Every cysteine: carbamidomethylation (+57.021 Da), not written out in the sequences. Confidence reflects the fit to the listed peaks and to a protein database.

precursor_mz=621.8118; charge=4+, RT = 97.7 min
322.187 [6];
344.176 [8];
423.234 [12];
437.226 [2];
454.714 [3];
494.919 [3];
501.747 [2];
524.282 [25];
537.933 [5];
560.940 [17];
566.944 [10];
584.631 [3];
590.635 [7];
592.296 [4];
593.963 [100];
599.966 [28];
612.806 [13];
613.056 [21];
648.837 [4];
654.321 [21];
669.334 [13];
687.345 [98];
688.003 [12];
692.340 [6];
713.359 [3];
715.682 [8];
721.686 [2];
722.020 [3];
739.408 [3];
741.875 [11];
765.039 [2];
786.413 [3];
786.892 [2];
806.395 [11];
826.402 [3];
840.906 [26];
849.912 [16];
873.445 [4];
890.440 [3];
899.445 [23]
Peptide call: GFRGGLDVTHGQTGVESVYTTFR (0.90)
PTMs: none
Precursor error: -0.5 ppm
Intensity explained: 65%
Cleavages seen: 8 of 22
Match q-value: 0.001
Source protein: Rap1 GTPase-activating protein 2 (Rap1gap2, Q5SVL6)
Protein positions: 286-308
Species: Mus musculus
What each peak is: y2 (322.187), y3 (423.234), y4 (524.282), y5 (687.345), y5(2+) (344.176), y6 (786.413), y7 (873.445), y7(2+) (437.226), y8(2+) (501.747), b14(2+) (692.340), b15(2+) (741.875), b15(3+) (494.919), b16(2+) (806.395), b16(3+) (537.933), b17(2+) (849.912), b17(3+) (566.944), b18(2+) (899.445), b18(3+) (599.966), b19(3+) (654.321), b20(3+) (688.003), b21(3+) (721.686), y5-H2O (669.334), b17-H2O(2+) (840.906), b18-H2O(2+) (890.440), b21(3+) isotope (722.020)

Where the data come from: This sample is of Mus musculus origin. Recorded for this sample: material: hippocampal synaptosomes; treatment: DSSO cross-linking. Digestion protease: trypsin. The mass spectrometer used was LTQ Orbitrap, with CID as the fragmentation method.